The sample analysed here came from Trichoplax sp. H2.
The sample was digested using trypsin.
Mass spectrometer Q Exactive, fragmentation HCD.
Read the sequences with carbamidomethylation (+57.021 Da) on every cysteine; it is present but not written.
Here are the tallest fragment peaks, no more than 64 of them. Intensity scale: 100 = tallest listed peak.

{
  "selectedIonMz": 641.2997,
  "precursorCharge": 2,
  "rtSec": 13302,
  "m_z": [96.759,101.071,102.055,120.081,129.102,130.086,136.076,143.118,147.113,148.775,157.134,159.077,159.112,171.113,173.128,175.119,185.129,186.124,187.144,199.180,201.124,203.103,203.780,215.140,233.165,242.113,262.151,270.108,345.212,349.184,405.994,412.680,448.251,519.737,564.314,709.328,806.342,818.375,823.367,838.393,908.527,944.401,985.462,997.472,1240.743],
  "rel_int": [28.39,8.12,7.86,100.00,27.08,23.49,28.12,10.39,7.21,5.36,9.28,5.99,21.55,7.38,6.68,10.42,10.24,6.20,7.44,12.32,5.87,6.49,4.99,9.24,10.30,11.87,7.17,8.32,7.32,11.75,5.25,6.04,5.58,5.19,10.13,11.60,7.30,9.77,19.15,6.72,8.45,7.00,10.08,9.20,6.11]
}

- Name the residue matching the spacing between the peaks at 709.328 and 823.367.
  Taking the difference yields 114.039, in agreement with asparagine (N), residue mass 114.043.

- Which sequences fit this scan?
  [Gln->pyro-Glu]-QFSLNTCVSSR (0.99)

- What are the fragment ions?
  y1 at 175.119 | y2 at 262.151 | y3 at 349.184 | y4 at 448.251 | y6 at 709.328 | y7 at 823.367 | y7-NH3 at 806.342 | Q immonium at 101.071 | F immonium at 120.081

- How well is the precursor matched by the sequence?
  The m/z should be 641.2982 in theory, so the error is +2.3 ppm.

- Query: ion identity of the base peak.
  The ion observed at m/z 120.081 is F immonium. It represents the immonium ion of phenylalanine.

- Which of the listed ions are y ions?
  y1, y2, y3, y4, y6 and y7.

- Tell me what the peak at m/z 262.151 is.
  mz=262.151; ion=y2; description=the last 2 residues (SR), charge 1+